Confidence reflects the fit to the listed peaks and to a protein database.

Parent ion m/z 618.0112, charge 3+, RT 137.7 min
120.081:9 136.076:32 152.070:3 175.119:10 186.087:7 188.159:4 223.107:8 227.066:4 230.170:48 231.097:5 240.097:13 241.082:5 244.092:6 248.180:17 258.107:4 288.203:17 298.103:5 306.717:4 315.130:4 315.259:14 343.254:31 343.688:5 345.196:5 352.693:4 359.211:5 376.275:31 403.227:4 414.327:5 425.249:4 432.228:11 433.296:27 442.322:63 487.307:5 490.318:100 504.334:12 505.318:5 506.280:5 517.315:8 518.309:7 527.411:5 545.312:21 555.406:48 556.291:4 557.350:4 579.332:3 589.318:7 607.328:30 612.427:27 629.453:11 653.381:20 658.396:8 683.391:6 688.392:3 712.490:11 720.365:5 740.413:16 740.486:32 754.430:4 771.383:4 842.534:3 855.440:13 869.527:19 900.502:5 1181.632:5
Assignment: [+229.1629]-IVLGQEQDSYGGK[+229.1629]
Match confidence: 99%
Formula: C76[13C]8H136N18[15N]2O26; Monoisotopic mass: 1851.0144 Da; Mass error: -1.4 ppm; Explained intensity: 67%; Bonds covered: 12 of 12; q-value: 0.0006; Measured neutral mass: 1851.012 Da; Order not fixed by the main ion series: none
Matched peaks:
ion	m/z
y3	490.318
b2	442.322
b3	555.406
cleaved tag	230.170
b5	740.486
imm Y	136.076
b1	343.254
y1	376.275
y2	433.296
b4	612.427
y4	653.381
b6	869.527
y5	740.413
a1	315.259
y6	855.440
int(QE-H2O)	240.097
a5	712.490
int(GQ)	186.087
int(QD)	244.092
a3	527.411
b9-H2O	1181.632
a2	414.327
int(QE)	258.107
int(GQE)	315.130

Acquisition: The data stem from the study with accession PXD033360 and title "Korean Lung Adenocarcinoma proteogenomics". The biological material was derived from Homo sapiens. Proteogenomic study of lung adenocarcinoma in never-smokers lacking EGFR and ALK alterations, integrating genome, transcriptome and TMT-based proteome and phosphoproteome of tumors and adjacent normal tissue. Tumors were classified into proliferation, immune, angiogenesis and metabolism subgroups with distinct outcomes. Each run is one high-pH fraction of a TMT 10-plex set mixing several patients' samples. The digest was prepared with trypsin. MS2 spectra: HCD, acquired on Q Exactive.